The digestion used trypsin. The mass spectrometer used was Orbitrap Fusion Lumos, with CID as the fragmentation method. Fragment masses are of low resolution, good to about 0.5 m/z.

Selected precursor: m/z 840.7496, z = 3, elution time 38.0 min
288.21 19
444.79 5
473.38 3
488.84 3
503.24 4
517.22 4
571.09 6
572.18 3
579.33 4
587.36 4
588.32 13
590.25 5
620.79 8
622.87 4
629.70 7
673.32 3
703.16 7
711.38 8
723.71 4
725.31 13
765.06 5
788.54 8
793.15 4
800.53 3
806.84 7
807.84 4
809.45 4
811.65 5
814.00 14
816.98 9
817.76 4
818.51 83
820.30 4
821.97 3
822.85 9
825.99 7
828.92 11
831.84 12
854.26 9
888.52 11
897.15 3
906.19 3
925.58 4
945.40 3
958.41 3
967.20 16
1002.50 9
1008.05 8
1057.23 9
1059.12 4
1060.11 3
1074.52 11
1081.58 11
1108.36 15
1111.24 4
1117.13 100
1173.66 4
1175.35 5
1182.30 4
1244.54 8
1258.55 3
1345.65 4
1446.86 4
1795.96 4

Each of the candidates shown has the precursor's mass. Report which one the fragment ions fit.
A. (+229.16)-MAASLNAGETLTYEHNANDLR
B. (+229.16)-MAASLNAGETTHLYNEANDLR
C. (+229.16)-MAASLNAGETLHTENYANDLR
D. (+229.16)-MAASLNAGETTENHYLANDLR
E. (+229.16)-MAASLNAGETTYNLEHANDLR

Pick E, (+229.16)-MAASLNAGETTYNLEHANDLR. Count of matched b and y ions: 22 for A, 25 for B, 23 for C, 25 for D and 28 for E.

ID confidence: 0.99
Identified fragments: 1117.13 (b19 2+) | 288.21 (y2) | 967.20 (b16 2+ or y8) | 1108.36 (b19-H2O 2+ or b19-NH3 2+) | 725.31 (y6) | 588.32 (y5 or b10 2+) | 1081.58 (y9) | 888.52 (b7) | 1074.52 (b9) | 816.98 (y14 2+) | 854.26 (y7) | 1002.50 (b17 2+) | 788.54 (y13 2+) | 1244.54 (y10) | 711.38 (b12-H2O 2+) | 703.16 (b5) | 590.25 (b4) | 1175.35 (b10) | 503.24 (b3) | 622.87 (y10 2+) | 723.71 (y12 2+) | 1173.66 (b20 2+) | 1345.65 (y11) | 1795.96 (b15) | 579.33 (b10-H2O 2+) | 517.22 (y4) | 945.40 (b8) | 1258.55 (b11-H2O)